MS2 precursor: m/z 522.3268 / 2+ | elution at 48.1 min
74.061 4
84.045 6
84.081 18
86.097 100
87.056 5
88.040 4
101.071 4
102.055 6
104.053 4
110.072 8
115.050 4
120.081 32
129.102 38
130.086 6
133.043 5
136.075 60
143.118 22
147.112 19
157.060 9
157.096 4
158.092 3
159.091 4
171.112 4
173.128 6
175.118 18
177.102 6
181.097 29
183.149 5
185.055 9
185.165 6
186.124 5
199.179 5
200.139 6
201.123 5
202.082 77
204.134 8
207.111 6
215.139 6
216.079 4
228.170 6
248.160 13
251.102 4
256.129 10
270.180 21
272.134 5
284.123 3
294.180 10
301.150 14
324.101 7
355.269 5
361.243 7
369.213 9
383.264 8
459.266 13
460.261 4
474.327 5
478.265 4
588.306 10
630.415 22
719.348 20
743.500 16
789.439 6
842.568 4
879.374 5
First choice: SNVIGVLITK
P(correct): 99%
Alternatives: none in contention
Theoretical neutral mass: 1042.6386 Da | Precursor mass error: +0.4 ppm | Backbone bonds with an ion: 7 of 9 | Source protein: CNNM transmembrane domain-containing protein (PHATRDRAFT_15320, B7G8L2) | Residues the ladder does not order: S1-N2, G5-V6
Fragment assignments:
T immonium: 74.061
K-NH3 immonium: 84.081
L/I immonium: 86.097
N immonium: 87.056
y1-H2O: 129.102
y1-NH3: 130.086
y1: 147.112
b2-NH3: 185.055
b2: 202.082
y2: 248.160
internal VIG: 270.180
b3-NH3: 284.123
b3: 301.150
y3: 361.243
internal IGVL: 383.264
y4: 474.327
y6: 630.415
y7: 743.500
y8: 842.568

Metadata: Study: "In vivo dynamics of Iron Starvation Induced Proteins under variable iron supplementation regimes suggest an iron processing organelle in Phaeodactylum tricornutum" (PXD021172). Source species: Phaeodactylum tricornutum. Experimental condition: material: cells. Proteolytic enzyme: trypsin. The spectra were recorded on Q Exactive Plus.